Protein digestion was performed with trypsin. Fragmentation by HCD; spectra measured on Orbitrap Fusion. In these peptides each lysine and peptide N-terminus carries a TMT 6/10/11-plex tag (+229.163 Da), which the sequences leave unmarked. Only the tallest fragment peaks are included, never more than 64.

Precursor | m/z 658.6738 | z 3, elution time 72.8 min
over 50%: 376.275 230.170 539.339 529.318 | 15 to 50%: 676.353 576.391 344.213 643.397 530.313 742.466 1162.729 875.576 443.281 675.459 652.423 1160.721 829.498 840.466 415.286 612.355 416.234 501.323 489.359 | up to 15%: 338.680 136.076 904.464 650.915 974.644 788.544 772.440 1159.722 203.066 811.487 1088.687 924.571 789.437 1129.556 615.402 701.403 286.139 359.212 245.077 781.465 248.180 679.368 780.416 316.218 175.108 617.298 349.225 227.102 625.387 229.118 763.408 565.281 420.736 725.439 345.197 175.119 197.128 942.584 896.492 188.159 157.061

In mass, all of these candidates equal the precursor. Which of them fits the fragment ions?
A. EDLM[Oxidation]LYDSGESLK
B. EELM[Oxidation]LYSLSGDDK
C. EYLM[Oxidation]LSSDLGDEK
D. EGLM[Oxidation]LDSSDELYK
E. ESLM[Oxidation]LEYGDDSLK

Answer: D (EGLM[Oxidation]LDSSDELYK). Tally of matched b and y ions: 4 for A, 2 for B, 2 for C, 11 for D and 4 for E.

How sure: very strong, 99%
Interpreted peaks:
136.08  immonium Y
230.17  whole tag
359.21  b1+
376.28  y1+
416.23  b2+
501.32  a3+
529.32  b3+
539.34  y2+
612.36  b4-CH4SO+
652.42  y3+
676.35  b4+
725.44  b5-CH4SO+
781.47  y4+
789.44  b5+
840.47  b6-CH4SO+
896.49  y5+
904.46  b6+
1129.56  b9-CH4SO+